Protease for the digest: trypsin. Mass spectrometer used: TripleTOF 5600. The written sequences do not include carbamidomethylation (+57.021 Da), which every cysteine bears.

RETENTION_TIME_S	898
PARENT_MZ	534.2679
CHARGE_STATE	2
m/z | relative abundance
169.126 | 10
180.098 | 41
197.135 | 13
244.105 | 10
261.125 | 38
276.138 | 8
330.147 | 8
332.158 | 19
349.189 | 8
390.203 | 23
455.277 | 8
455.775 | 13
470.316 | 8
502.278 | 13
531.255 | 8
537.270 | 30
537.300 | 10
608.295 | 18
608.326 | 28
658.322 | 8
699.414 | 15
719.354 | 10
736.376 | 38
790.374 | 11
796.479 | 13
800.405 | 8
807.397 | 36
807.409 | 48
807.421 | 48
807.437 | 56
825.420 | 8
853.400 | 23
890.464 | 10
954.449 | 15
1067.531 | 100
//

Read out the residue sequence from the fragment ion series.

The precursor at m/z 534.2679 with charge 2+ has a neutral mass of 1066.521 Da.

In the y series, reading runs from the C-terminus and begins at water plus a proton (19.018):
y 390.203: +371.185 = unidentified residues
y 537.270: +147.067 = F
y 608.326: +71.056 = A
y 736.376: +128.050 = Q
y 807.409: +71.033 = A
y 954.449: +147.040 = M(+15.99)
Gap between the last y ion and the whole peptide (MH+): 113.08 = L/I

Series: b; read from: N-terminus; start: a proton (1.007):
b2 261.125: +260.118 = a gap, perhaps L/I + M(+15.99), or P + Y
b3 332.158: +71.033 = A
b5 531.255: +199.097 = a gap, perhaps A + Q

These singly charged ions give only part of the sequence: LM[Oxidation]AQAF<gap 371.185>. Leu and Ile weigh the same, so both are written L.

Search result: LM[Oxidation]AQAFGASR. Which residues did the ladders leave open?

GASR weighs 371.192, for the gap of 371.185.
The whole peptide comes to 1066.523 Da, against 1066.521 measured.

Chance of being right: 0.99
Explained peaks: 807.409 [y8+], 261.125 [b2+], 736.376 [y7+], 537.270 [y5+], 608.326 [y6+], 390.203 [y4+], 332.158 [b3+], 954.449 [y9+], 790.374 [y8-NH3+], 719.354 [y7-NH3+], 531.255 [b5+]